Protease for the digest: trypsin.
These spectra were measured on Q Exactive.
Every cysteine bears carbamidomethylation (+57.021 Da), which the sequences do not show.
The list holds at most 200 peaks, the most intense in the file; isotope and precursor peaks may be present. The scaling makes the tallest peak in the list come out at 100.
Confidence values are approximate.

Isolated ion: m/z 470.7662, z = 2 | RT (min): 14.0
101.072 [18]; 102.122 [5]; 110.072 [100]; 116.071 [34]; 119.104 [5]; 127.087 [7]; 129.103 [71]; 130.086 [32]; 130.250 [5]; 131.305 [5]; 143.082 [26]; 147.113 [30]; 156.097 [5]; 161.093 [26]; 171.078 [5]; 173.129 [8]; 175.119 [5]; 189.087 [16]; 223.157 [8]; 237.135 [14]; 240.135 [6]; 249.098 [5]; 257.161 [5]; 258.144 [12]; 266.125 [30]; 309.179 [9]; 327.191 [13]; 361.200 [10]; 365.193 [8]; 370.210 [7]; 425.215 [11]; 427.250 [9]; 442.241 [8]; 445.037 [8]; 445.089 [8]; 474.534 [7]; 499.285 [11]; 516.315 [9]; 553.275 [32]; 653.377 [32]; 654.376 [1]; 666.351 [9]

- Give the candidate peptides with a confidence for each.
  STVHQLQK, 99%

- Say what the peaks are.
  immonium Q at 101.07; immonium H at 110.07; y1-H2O at 129.10; y1-NH3 at 130.09; y1 at 147.11; a2 at 161.09; b2-H2O at 171.08; b2 at 189.09; int VH at 237.14; y2-H2O at 257.16; y2-NH3 at 258.14; int HQ at 266.13; y5^2 at 327.19; int VHQ at 365.19; int QLQ at 370.21; b4 at 425.22; y7^2 at 427.25; y4-NH3 at 499.29; y4 at 516.32; b5 at 553.28; y5 at 653.38; y5 13C at 654.38